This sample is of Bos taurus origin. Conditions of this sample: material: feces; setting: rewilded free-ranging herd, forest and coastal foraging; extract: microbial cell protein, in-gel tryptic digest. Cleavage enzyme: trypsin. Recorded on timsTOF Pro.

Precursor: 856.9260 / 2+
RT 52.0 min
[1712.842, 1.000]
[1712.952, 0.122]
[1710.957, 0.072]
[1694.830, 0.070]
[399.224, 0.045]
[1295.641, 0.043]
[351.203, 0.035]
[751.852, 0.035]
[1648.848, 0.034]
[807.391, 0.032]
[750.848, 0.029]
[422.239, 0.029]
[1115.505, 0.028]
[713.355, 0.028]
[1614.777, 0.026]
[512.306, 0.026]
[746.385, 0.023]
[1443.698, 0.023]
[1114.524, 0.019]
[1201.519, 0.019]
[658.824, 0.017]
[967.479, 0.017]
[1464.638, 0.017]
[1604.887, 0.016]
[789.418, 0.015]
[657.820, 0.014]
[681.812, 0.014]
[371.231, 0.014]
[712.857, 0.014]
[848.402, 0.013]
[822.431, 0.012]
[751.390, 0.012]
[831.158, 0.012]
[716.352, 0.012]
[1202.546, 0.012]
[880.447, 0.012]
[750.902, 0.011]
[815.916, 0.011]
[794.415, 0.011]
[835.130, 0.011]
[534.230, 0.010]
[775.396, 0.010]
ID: VLGELSM[Oxidation]SSEELAFGK
Probability correct: 99%
Theoretical neutral mass: 1711.8339 Da | Explained intensity: 66% | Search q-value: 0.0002 | Protein: Unconventional myosin-Ia (MYO1A, P10568) | Protein positions: 660-675 | Protein's organism: Bos taurus | Neutral mass: 1711.837 Da
Annotated peaks:
y3: 351.203
y4: 422.239
y8: 880.447
y9: 967.479
y10: 1114.524
y11: 1201.519
y12^2: 657.820
y14^2: 750.848
y15^2: 807.391
b4: 399.224
b5: 512.306
b7: 746.385
y7-H2O: 775.396
a4: 371.231
prec-NH3^2: 848.402
prec: 1712.842